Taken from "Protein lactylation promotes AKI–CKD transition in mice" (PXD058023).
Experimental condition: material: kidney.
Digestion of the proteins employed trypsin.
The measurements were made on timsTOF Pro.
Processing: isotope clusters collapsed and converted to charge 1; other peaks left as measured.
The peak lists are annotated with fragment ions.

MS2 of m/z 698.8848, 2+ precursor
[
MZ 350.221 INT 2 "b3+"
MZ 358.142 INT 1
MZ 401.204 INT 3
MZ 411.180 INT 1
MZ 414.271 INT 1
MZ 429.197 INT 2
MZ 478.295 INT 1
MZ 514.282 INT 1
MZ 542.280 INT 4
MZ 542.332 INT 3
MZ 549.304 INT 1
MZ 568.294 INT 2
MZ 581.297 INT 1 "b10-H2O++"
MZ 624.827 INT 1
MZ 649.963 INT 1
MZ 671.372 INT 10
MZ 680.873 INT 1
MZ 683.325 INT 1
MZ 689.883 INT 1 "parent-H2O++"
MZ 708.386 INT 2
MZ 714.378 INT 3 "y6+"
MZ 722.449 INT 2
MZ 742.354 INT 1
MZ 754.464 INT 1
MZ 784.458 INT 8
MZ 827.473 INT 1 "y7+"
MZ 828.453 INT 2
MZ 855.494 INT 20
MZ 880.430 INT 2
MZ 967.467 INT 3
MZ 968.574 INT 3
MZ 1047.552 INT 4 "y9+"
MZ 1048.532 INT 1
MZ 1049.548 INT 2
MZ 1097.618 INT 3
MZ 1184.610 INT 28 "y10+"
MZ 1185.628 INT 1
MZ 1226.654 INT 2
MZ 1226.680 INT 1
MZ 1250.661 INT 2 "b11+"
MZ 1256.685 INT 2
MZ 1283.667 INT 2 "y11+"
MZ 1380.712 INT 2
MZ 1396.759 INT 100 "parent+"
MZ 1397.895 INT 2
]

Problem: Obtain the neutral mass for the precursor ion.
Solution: Subtract 1.00728 from the m/z and multiply the result by 2: 1395.755 Da.

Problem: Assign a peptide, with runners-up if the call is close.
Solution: LVHGYIVFYSAK
Conf.: 99%

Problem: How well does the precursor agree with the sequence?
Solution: Error in ppm: 0.0 (calculated m/z 698.8848).

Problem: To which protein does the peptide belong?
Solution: Rho GTPase-activating protein 35 (Arhgap35, Q91YM2), residues 851 to 862.

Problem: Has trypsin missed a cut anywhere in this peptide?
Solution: No site was missed.

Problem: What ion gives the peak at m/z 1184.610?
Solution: m/z 1184.610 corresponds to y10+, i.e. the last 10 residues (HGYIVFYSAK), charge 1+.